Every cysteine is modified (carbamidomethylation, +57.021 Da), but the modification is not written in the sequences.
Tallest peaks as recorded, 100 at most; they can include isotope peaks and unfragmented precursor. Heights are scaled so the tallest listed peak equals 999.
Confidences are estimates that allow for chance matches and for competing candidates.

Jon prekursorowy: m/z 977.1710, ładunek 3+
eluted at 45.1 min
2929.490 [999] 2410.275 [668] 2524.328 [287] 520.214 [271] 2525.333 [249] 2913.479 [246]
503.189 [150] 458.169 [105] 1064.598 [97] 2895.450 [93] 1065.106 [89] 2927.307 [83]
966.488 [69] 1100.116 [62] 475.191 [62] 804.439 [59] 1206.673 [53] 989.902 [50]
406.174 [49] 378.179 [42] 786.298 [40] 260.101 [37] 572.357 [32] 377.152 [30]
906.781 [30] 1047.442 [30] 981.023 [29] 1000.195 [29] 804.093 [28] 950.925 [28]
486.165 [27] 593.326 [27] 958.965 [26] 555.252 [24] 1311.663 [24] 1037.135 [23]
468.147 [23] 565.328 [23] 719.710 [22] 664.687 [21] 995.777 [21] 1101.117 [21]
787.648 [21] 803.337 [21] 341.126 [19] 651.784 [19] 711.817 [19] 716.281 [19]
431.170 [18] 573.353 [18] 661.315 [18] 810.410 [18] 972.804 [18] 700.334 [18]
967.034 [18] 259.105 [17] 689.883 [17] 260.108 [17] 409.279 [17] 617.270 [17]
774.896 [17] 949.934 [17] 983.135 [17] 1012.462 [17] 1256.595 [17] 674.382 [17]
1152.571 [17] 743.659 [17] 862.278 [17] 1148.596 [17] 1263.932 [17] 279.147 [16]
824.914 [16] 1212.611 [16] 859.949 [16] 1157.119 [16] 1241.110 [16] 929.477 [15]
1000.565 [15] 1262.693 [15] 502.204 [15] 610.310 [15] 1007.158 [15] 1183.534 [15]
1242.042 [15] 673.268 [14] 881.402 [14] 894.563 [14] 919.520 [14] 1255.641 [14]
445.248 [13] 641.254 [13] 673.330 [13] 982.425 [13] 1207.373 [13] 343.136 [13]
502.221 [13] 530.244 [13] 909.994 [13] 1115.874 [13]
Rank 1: GSNFNPDAPVIVVAGDDWHPGVIGIVAGR, probability 0.45; alternatively GSNFNPDAPVLVVAGDDWHPGVIGIVAGR, probability 0.45
Ion assignments for the first candidate: 572.36 (y6), 774.90 (y15^2), 810.41 (y16^2), 859.95 (y17^2), 1157.12 (y23^2), 2410.28 (y24), 2524.33 (y25), 1262.69 (y25^2), 259.11 (b3), 406.17 (b4), 520.21 (b5), 617.27 (b6), 803.34 (b8), 1148.60 (y23-NH3^2), 502.20 (b5-H2O), 503.19 (b5-NH3), 786.30 (b8-NH3), 982.43 (b10-NH3), 1255.64 (b25-H2O^2), 378.18 (a4), 2929.49 (prec), 409.28 (int(PVIV)), 593.33 (int(PDAPVI)), 2525.33 (y25+i)

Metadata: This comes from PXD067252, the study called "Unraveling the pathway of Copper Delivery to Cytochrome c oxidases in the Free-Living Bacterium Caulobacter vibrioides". The sample was obtained from Caulobacter vibrioides NA1000. Sample details: strain: NA1000; material: whole cells. Protein cleavage by trypsin. Instrument | timsTOF Pro.